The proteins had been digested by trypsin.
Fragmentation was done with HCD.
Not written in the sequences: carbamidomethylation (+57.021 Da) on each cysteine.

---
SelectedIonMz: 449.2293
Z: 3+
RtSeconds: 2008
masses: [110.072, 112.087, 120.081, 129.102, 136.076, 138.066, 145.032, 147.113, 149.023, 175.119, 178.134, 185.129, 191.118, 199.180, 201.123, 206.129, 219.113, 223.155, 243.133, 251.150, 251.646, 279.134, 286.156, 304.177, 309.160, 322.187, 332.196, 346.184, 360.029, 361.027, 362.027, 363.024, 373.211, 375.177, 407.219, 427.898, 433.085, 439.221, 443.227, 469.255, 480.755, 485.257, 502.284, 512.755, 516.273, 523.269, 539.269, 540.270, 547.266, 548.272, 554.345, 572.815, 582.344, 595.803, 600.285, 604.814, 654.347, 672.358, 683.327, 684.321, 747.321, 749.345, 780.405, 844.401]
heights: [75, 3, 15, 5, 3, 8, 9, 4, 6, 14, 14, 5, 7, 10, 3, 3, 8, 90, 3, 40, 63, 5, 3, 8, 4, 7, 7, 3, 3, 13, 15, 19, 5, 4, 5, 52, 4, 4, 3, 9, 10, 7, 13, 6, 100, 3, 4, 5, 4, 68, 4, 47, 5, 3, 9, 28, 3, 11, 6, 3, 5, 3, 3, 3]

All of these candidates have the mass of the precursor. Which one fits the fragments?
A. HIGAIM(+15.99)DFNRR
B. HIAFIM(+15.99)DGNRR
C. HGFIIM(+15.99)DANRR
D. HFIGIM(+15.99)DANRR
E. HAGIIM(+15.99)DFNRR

Option B: HIAFIM(+15.99)DGNRR.

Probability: 99%
Fragment annotation:
516.273,y9-CH4SO(2+)
223.155,a2
110.072,immonium H
548.272,y9(2+)
251.646,y4(2+)
427.898,p-CH4SO(3+)
572.815,y10-CH4SO(2+)
251.150,b2
604.814,y10(2+)
120.081,immonium F
175.119,y1
502.284,y4
480.755,y8-CH4SO(2+)
469.255,b4
600.285,y5-NH3
304.177,b3-H2O
219.113,internal AF
322.187,b3
191.118,internal AF-CO
485.257,y4-NH3
332.196,internal IAF
512.755,y8(2+)
582.344,b5
407.219,y7-CH4SO(2+)
747.321,y6-NH3
185.129,internal IA
554.345,a5
539.269,y9-H2O(2+)
309.160,y5(2+)
439.221,y7(2+)
243.133,y4-NH3(2+)
844.401,b7
112.087,immonium R-NH3
780.405,b7-CH4SO
443.227,p-H2O(3+)
595.803,y10-H2O(2+)